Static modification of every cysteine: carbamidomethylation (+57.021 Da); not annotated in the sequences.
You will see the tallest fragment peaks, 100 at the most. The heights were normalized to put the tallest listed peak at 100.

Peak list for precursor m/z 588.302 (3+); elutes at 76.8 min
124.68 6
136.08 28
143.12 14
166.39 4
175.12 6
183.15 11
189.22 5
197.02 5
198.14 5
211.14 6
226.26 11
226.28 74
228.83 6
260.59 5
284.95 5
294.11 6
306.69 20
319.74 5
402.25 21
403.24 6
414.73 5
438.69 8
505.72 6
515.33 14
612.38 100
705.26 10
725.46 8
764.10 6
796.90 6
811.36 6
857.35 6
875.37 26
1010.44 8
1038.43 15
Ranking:
1. VAGSHFM(ox)EYLPIGGLR (90%)
Elemental formula: C80H123N21O22S
Theoretical neutral mass: 1761.8872 Da
Matched intensity: 61%
Source protein: Aspartate aminotransferase (CHLRE_06g257950v5, A0A2K3DMH6)
Position in protein: 93-108
Organism: Chlamydomonas reinhardtii
Neutral mass: 1761.884 Da
Fragment ions:
* 612.38 = y6
* 136.08 = imm(Y)
* 875.37 = b8
* 402.25 = y4
* 306.69 = y6²⁺
* 1038.43 = b9
* 515.33 = y5
* 143.12 = a2
* 183.15 = int. LP-CO
* 1010.44 = a9
* 725.46 = y7
* 796.90 = y14²⁺
* 211.14 = int. LP
* 175.12 = y1
* 857.35 = b8-H2O

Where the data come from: Organisms in this study: Synechocystis sp. PCC 6803 and Chlamydomonas reinhardtii. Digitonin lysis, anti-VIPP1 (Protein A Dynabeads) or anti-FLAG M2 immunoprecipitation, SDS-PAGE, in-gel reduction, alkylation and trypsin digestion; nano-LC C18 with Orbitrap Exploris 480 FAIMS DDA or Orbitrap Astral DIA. Sample details: extract: co-immunoprecipitation eluate, in-gel trypsin digest. Proteolysis was carried out with trypsin. Acquired with HCD fragmentation.